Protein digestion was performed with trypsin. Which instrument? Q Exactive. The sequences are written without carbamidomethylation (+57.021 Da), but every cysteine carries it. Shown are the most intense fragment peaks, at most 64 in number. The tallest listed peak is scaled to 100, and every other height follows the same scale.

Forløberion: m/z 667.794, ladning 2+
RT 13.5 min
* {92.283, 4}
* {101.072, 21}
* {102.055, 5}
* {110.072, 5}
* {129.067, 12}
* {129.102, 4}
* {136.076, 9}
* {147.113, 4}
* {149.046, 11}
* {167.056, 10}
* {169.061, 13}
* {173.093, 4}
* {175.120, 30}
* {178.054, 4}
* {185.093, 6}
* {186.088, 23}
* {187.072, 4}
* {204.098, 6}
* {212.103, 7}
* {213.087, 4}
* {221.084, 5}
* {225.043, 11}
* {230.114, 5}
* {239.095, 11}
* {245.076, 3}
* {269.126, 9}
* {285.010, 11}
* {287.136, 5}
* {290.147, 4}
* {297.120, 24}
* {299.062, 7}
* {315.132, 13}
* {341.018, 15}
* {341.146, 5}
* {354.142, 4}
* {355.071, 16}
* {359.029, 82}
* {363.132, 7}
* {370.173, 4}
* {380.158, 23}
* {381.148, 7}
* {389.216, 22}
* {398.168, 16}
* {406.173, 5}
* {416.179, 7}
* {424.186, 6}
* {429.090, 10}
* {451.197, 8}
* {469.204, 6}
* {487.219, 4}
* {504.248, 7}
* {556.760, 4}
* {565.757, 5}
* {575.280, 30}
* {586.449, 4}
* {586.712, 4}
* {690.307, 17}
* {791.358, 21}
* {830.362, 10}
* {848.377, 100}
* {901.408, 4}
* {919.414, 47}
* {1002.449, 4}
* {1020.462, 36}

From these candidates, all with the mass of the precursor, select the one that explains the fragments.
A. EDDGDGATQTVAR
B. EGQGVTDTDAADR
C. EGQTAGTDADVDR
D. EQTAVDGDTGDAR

Select C (EGQTAGTDADVDR). In terms of matched b and y ions, the counts are 2 for A, 5 for B, 14 for C and 1 for D.

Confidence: 99%
Assignments: 175.120 -> y1 | 290.147 -> y2 | 389.216 -> y3 | 504.248 -> y4 | 575.280 -> y5 | 690.307 -> y6 | 791.358 -> y7 | 848.377 -> y8 | 919.414 -> y9 | 1020.462 -> y10 | 187.072 -> b2 | 315.132 -> b3 | 416.179 -> b4 | 487.219 -> b5 | 830.362 -> y8-H2O | 901.408 -> y9-H2O | 1002.449 -> y10-H2O | 565.757 -> y11-H2O++ | 169.061 -> b2-H2O | 297.120 -> b3-H2O | 398.168 -> b4-H2O | 469.204 -> b5-H2O | 102.055 -> a1 | 287.136 -> a3 | 129.067 -> int. AG | 173.093 -> int. TA | 186.088 -> int. GQ | 212.103 -> int. QT-H2O | 230.114 -> int. QT | 101.072 -> immonium Q